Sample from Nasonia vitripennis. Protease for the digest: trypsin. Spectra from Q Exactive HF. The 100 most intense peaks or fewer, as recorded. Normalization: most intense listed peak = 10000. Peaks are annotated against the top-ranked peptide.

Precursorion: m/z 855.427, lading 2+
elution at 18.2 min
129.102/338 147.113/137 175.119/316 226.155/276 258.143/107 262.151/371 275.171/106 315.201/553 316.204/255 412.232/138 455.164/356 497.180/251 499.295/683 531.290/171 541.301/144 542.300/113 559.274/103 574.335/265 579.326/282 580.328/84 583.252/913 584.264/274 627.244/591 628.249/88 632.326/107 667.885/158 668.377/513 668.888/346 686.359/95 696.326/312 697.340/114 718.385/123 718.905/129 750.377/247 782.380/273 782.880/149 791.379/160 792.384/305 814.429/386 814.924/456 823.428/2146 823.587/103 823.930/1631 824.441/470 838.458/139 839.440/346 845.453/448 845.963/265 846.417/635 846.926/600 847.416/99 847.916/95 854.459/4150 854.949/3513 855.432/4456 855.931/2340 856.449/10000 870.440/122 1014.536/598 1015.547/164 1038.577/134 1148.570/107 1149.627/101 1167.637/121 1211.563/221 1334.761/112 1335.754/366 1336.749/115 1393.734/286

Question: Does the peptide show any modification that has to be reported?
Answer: Yes. The peptide carries the following: oxidation on M10.

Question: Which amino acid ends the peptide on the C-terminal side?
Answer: Lysine, symbol K.

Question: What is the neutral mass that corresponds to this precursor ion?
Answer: Neutral mass: 1708.839 Da; formula: (m/z − 1.00728) × 2.

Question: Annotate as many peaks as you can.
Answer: 147.11 -> y1, 275.17 -> y2, 412.23 -> y3, 696.33 -> y5, 1211.56 -> y9, 499.30 -> b4, 1014.54 -> b8, 782.38 -> b12^2+, 129.10 -> y1-18, 258.14 -> y2-17, 632.33 -> y5-64, 823.43 -> prec-64^2+, 855.43 -> prec^2+, 782.88 -> b12^2+ isotope, 823.93 -> prec-64^2+ isotope, 855.93 -> prec^2+ isotope, 1015.55 -> b8 isotope

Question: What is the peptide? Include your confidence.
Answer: RKVDWLTDHM[Oxidation]HQK
Est. probability: 99%
Runners-up: none

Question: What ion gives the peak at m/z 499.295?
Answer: m/z 499.295: b4, the first 4 residues (RKVD), charge 1+.

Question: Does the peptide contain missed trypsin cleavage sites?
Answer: Missed cleavages: 2; C-terminal to R1 and K2.

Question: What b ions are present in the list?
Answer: b4, b8 and b12.

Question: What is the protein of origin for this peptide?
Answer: Eukaryotic initiation factor 4A (A0A7M7TC19), residues 300 to 312; it is shared, with other genes numbering 1.